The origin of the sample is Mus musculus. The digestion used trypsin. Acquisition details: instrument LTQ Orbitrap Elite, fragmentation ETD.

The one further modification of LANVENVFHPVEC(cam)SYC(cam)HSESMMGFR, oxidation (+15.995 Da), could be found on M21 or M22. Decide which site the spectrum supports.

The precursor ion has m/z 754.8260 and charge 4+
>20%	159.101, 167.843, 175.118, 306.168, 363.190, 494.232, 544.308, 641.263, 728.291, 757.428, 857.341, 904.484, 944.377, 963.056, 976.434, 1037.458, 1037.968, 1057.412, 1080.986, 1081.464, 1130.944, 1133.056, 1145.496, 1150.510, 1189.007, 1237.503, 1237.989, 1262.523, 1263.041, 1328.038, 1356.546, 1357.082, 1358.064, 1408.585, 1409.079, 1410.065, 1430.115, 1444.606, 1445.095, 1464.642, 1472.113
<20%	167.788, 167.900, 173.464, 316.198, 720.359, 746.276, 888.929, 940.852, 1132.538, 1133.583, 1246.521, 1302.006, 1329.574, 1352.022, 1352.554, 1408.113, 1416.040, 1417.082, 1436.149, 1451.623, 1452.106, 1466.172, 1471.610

Placement on M21 fits z4 at 494.232 and c21 2+ at 1262.523; placement on M22 does not. Site: M21. Peptide: LANVENVFHPVEC(cam)SYC(cam)HSESM(ox)MGFR.

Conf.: 0.98
Marked peaks: z1 (159.10); y1 (175.12); z2 (306.17); c3 (316.20); z3 (363.19); z4 (494.23); c5 (544.31); z5 (641.26); z6 (728.29); z12 2+ (746.28); c7 (757.43); z7 (857.34); c15 2+ (888.93); c8 (904.48); z8 (944.38); z24 3+ (963.06); c17 2+ (1037.46); c17 2+ isotope (1037.97); z17 2+ (1057.41); c18 2+ (1080.99); z18 2+ (1130.94); c19 2+ (1145.50); c20 2+ (1189.01); z20 2+ (1237.50); c21 2+ (1262.52); z21 2+ (1302.01); c22 2+ (1328.04); c23 2+ (1356.55); z23 2+ (1408.59); z23 2+ isotope (1409.08); c24 2+ (1430.12)